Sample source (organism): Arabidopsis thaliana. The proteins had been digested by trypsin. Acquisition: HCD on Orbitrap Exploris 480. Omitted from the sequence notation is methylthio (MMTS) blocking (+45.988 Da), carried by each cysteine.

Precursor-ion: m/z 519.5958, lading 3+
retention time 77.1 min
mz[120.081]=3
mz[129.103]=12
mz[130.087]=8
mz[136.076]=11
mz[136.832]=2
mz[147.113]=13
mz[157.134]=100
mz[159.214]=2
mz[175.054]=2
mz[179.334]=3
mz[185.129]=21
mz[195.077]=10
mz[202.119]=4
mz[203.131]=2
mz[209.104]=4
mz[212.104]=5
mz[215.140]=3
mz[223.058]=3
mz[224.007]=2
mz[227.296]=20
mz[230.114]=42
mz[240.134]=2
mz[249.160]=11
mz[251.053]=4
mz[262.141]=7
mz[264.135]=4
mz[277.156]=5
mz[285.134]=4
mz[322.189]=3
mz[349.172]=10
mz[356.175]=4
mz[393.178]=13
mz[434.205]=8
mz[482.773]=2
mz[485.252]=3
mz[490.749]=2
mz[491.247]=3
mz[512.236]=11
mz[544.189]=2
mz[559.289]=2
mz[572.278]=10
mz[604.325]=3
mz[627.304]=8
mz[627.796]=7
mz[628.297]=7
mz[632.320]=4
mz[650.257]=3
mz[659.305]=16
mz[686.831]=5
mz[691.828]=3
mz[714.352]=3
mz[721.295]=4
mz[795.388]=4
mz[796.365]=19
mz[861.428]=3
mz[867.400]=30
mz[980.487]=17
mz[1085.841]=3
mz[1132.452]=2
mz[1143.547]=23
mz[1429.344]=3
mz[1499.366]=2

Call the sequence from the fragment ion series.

A neutral mass of 1555.766 Da follows from the precursor at m/z 519.5958 with charge 3+.

From a start of water plus a proton (19.018), the y ions read from the C-terminal end:
y1 147.113: +128.095 = K
y2 262.141: +115.028 = D
y3 349.172: +87.031 = S
y4 512.236: +163.064 = Y
y5 659.305: +147.069 = F
y6 796.365: +137.060 = H
y7 867.400: +71.035 = A
y8 980.487: +113.087 = L/I
y9 1143.547: +163.060 = Y
The whole peptide (MH+) lies 413.23 above the last y ion, matching a gap of unknown composition

What the steps support is (413.23 Da)YLAHFYSDK; they leave the rest open. L is written for L/I.

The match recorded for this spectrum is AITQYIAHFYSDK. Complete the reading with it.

413.23 = AITQ (calculated 413.227)
Peptide mass: 1555.767 Da (calculated).

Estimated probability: 0.99
Annotated peaks: 120.081 = Imm-F, 129.103 = y1-H2O, 130.087 = y1-NH3, 136.076 = Imm-Y, 147.113 = y1, 157.134 = a2, 185.129 = b2, 202.119 = internal TQ-CO, 209.104 = internal AH, 212.104 = internal TQ-H2O, 215.140 = internal IT, 230.114 = internal TQ, 249.160 = internal YI-CO, 262.141 = y2, 277.156 = internal YI, 285.134 = internal HF, 322.189 = internal IAH, 349.172 = y3, 356.175 = internal AHF, 393.178 = internal TQY, 434.205 = y7++, 485.252 = internal YIAH, 490.749 = y8++, 491.247 = y8++ 13C, 512.236 = y4, 559.289 = b5-H2O, 572.278 = y9++, 627.304 = y10-H2O++, 627.796 = y10-NH3++, 628.297 = y10-NH3++ 13C, 659.305 = y5, 686.831 = y11++, 796.365 = y6, 867.400 = y7, 980.487 = y8, 1143.547 = y9